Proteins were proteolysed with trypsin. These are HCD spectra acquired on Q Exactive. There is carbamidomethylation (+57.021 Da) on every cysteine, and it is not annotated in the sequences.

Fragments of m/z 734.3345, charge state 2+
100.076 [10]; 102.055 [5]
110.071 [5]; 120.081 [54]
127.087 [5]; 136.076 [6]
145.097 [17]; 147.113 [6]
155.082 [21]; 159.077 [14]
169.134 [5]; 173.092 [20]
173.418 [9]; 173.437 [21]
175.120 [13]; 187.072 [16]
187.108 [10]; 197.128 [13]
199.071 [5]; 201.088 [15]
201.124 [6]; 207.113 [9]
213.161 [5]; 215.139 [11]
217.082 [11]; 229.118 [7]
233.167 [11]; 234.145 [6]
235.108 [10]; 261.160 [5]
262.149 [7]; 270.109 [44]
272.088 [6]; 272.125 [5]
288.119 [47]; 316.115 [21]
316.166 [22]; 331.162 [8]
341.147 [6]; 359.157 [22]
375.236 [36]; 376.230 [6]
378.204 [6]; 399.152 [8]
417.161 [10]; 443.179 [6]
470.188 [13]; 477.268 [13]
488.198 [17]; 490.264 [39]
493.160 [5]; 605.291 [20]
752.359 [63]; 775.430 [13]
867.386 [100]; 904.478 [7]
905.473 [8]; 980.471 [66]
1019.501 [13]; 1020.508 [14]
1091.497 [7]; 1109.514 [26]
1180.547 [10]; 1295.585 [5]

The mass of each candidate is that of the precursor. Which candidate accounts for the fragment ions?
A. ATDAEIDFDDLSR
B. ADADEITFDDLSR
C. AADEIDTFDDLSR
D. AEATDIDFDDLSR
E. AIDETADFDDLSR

Choose A, ATDAEIDFDDLSR.

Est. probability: 0.99
Fragment assignments:
102.055 Imm-E
120.081 Imm-F
145.097 a2+
155.082 b2-H2O+
159.077 internal-DA-CO
173.092 b2+
175.120 y1+
187.072 internal-DA
199.071 internal-TD-H2O
201.088 internal-AE
201.124 internal-LS
217.082 internal-TD
229.118 internal-ID
262.149 y2+
270.109 b3-H2O+
288.119 b3+
316.115 internal-DAE
331.162 a4+
341.147 b4-H2O+
359.157 b4+
375.236 y3+
417.161 internal-TDAE
470.188 b5-H2O+
488.198 b5+
490.264 y4+
493.160 internal-DFDD
605.291 y5+
752.359 y6+
867.386 y7+
980.471 y8+
1091.497 y9-H2O+
1109.514 y9+
1180.547 y10+
1295.585 y11+